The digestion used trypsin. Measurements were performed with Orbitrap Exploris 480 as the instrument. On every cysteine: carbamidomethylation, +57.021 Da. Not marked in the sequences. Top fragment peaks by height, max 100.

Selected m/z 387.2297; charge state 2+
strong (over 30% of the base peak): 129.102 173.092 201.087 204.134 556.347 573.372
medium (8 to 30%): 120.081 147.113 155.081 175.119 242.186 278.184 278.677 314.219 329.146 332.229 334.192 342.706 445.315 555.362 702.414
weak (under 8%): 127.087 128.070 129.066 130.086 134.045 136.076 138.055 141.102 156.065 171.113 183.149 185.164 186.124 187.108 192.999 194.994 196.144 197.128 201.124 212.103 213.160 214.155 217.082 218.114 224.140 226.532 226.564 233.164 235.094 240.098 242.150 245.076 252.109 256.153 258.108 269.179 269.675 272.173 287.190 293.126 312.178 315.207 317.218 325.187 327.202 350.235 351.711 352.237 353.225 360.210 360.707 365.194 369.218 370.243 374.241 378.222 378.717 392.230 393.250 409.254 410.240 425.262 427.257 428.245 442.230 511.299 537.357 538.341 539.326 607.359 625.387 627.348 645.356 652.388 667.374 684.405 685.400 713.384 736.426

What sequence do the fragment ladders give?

The precursor's neutral mass is 772.445 Da, given m/z 387.2297 and charge 2+.

We read the y series from the C-terminus, starting from water plus a proton (19.018):
y1 147.113: +128.095 = K
y2 204.134: +57.021 = G
y3 332.229: +128.095 = K
y4 445.315: +113.086 = L/I
y5 573.372: +128.057 = Q
y6 702.414: +129.042 = E
MH+ exceeds the last y ion by 71.04, corresponding to A

We read the b series from the N-terminus, starting from a proton (1.007):
b2 201.087: +200.080 = a gap that may be A + E (this step gives no order)
b3 329.146: +128.059 = Q
b4 442.230: +113.084 = L/I
b6 627.348: +185.118 = a gap that may be G + K (this step gives no order)
Last b -> MH+ - H2O (whole peptide): 128.09 = K

AEQLKGK, calculated mass 772.444 Da, is the peptide that was matched. Note that the steps do not separate L from I.

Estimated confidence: 0.99
Fragment assignments: 129.102 = y1-18 | 130.086 = y1-17 | 147.113 = y1 | 173.092 = a2 | 186.124 = y2-18 | 187.108 = y2-17 | 201.087 = b2 | 204.134 = y2 | 214.155 = QL-28 internal | 240.098 = EQ-18 internal | 242.150 = QL internal | 242.186 = LK internal | 258.108 = EQ internal | 278.677 = y5-17(2+) | 287.190 = y5(2+) | 314.219 = y3-18 | 315.207 = y3-17 | 329.146 = b3 | 332.229 = y3 | 342.706 = y6-18(2+) | 351.711 = y6(2+) | 370.243 = QLK internal | 378.222 = prec-18(2+) | 378.717 = prec-17(2+) | 442.230 = b4 | 445.315 = y4 | 556.347 = y5-17 | 573.372 = y5 | 627.348 = b6 | 684.405 = y6-18 | 702.414 = y6